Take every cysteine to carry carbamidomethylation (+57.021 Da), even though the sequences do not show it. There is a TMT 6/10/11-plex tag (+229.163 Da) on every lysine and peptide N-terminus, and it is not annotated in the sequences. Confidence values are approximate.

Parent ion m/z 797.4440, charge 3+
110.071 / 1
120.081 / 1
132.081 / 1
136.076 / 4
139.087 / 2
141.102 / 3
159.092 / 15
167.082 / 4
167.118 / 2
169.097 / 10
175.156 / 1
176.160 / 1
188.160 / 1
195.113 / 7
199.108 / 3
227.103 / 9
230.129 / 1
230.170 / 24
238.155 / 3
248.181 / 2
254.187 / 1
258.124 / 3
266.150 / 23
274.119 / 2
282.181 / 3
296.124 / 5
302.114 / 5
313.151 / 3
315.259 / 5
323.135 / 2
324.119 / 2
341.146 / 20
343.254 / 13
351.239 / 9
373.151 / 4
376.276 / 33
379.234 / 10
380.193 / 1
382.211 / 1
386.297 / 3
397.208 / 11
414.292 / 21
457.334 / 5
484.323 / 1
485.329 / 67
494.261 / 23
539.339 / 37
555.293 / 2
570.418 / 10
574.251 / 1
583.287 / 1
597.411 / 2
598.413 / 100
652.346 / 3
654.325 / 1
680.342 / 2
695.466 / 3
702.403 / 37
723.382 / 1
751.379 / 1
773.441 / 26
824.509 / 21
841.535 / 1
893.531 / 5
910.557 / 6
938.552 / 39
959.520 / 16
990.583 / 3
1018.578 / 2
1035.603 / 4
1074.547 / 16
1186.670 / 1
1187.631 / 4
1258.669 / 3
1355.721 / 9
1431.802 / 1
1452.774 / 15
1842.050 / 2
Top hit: LAALPENPPAIDWAYYK
Est. probability: 99%
Modifications: only the fixed ones | Formula: C109[13C]8H174N22[15N]2O29 | Monoisotopic mass: 2389.3088 Da | Share of listed intensity explained: 92% | Bond coverage: 16 of 16 | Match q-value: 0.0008 | From protein: ATP synthase peripheral stalk subunit d, mitochondrial (ATP5PD, O75947) | Organism: Homo sapiens
Peak assignments: 376.276: y1+; 539.339: y2+; 702.403: y3+; 773.441: y4+; 959.520: y5+; 1074.547: y6+; 1187.631: y7+; 1258.669: y8+; 1355.721: y9+; 1452.774: y10+; 343.254: b1+; 414.292: b2+; 485.329: b3+; 598.413: b4+; 695.466: b5+; 824.509: b6+; 938.552: b7+; 1035.603: b8+; 1431.802: b12+; 1018.578: b8-NH3+; 1186.670: b10-NH3+; 315.259: a1+; 386.297: a2+; 457.334: a3+; 570.418: a4+; 910.557: a7+; 141.102: internal PA-CO; 167.118: internal PP-CO; 169.097: internal PA; 195.113: internal PP; 199.108: internal PE-CO; 227.103: internal PE; 230.129: internal WA-CO; 258.124: internal WA; 266.150: internal PPA; 274.119: internal DW-CO; 282.181: internal ALP; 302.114: internal DW; 323.135: internal PEN-H2O; 341.146: internal PEN; 373.151: internal DWA; 379.234: internal PPAI; 380.193: internal NPPA; 397.208: internal PAID; 494.261: internal PPAID; 583.287: internal PAIDW; 654.325: internal PAIDWA; 680.342: internal PPAIDW; 136.076: Y immonium; 159.092: W immonium; 230.170: intact tag

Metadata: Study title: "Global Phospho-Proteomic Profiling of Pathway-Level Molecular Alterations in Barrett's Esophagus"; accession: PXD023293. organism=Homo sapiens. Conditions of this sample: material: esophageal biopsy; multiplexed: Barrett's esophagus, paired adjacent normal and non-Barrett's control biopsies. Proteins were digested with trypsin. Instrument | Q Exactive HF-X. Multiply charged fragments may be listed at their singly charged m/z, since the data were charge-deconvoluted.